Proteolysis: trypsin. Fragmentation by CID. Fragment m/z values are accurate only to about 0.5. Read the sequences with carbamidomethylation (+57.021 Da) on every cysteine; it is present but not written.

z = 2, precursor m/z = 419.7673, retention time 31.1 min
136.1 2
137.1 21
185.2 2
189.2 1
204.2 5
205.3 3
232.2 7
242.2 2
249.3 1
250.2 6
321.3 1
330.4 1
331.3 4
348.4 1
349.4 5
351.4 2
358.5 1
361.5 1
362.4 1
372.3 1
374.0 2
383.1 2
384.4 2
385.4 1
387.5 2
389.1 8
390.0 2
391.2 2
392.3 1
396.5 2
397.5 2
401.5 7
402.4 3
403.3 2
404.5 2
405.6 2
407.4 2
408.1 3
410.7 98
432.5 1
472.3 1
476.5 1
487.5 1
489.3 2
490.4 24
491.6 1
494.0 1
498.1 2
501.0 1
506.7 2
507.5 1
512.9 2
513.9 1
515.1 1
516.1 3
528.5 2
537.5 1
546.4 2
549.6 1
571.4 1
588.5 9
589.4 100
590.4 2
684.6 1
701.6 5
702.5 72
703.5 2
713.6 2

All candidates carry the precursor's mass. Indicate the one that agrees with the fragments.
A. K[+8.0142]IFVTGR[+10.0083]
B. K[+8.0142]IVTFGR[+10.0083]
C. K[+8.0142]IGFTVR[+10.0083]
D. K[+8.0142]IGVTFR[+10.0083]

B = K[+8.0142]IVTFGR[+10.0083]. b and y ions that find a matching peak: 7 for A, 9 for B, 6 for C and 6 for D.

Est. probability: 99%
Explained peaks: 185.2 -> y1 | 490.4 -> y4 | 589.4 -> y5 | 702.5 -> y6 | 250.2 -> b2 | 349.4 -> b3 | 232.2 -> b2-H2O | 331.3 -> b3-H2O | 410.7 -> parent-H2O++ | 590.4 -> y5 13C | 703.5 -> y6 13C